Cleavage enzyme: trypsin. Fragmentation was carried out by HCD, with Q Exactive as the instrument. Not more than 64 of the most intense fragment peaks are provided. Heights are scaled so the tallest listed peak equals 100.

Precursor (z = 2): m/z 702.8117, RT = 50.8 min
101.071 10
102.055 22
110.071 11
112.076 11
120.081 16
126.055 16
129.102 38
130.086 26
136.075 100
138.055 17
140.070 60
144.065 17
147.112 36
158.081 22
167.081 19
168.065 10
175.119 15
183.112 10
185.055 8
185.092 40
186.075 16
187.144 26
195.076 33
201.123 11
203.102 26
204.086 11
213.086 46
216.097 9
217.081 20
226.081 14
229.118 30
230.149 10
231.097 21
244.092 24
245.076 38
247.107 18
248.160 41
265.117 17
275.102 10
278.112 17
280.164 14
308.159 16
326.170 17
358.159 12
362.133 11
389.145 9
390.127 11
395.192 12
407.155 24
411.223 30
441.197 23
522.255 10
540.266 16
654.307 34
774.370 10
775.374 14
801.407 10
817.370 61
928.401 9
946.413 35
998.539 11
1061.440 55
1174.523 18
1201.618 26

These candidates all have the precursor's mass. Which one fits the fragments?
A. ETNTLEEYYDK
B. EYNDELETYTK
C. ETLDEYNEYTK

The peptide is ETLDEYNEYTK (C). Counting the matched b and y ions gives 4 for A, 4 for B and 10 for C.

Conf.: 0.99
Peak annotations:
102.055,a1
129.102,y1-H2O
130.086,y1-NH3
136.075,imm(Y)
147.112,y1
201.123,int(LD-CO)
203.102,a2
213.086,b2-H2O
216.097,int(NE-CO)
217.081,int(DE-CO)
226.081,int(NE-H2O)
229.118,int(LD)
230.149,y2-H2O
231.097,b2
244.092,int(NE)
245.076,int(DE)
247.107,int(YT-H2O)
248.160,y2
265.117,int(YT)
278.112,int(YN)
326.170,b3-H2O
358.159,int(LDE)
389.145,int(EYN-H2O)
407.155,int(EYN)
411.223,y3
441.197,b4-H2O
522.255,y4-H2O
540.266,y4
654.307,y5
817.370,y6
928.401,y7-H2O
946.413,y7
1061.440,y8
1174.523,y9